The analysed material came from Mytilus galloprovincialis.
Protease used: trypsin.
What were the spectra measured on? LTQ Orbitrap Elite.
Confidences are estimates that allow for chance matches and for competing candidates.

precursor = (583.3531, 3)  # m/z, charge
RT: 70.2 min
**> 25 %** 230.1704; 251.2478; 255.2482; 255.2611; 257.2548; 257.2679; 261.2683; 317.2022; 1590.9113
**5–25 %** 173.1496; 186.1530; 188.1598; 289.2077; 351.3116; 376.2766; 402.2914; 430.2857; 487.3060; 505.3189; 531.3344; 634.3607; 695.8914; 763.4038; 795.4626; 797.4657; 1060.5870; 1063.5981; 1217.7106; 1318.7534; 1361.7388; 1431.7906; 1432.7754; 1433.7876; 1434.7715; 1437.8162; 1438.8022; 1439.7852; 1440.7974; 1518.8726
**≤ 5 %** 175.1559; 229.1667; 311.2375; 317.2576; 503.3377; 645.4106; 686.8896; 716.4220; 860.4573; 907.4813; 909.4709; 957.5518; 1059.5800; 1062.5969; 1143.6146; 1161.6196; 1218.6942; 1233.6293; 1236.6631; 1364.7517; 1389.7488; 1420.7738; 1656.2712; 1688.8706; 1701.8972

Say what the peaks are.
* 230.1704 = cleaved tag
* 289.2077 = a1
* 317.2022 = b1
* 376.2766 = y1
* 402.2914 = a2
* 430.2857 = b2
* 487.3060 = y2-H2O
* 503.3377 = a3
* 505.3189 = y2
* 531.3344 = b3
* 634.3607 = y3
* 686.8896 = b8^2
* 716.4220 = y8^2
* 763.4038 = y4
* 1217.7106 = y6
* 1318.7534 = y7

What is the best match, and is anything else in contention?
(tmt)-SITPK(tmt)EEEK(tmt)
Confidence: very high, 99%

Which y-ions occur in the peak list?
y1, y2, y3, y4, y6, y7 and y8.

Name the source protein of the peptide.
ATP synthase subunit b (MGAL_10B057900, A0A8B6F178), residues 260 to 268 (not unique: other genes encoding it, 1).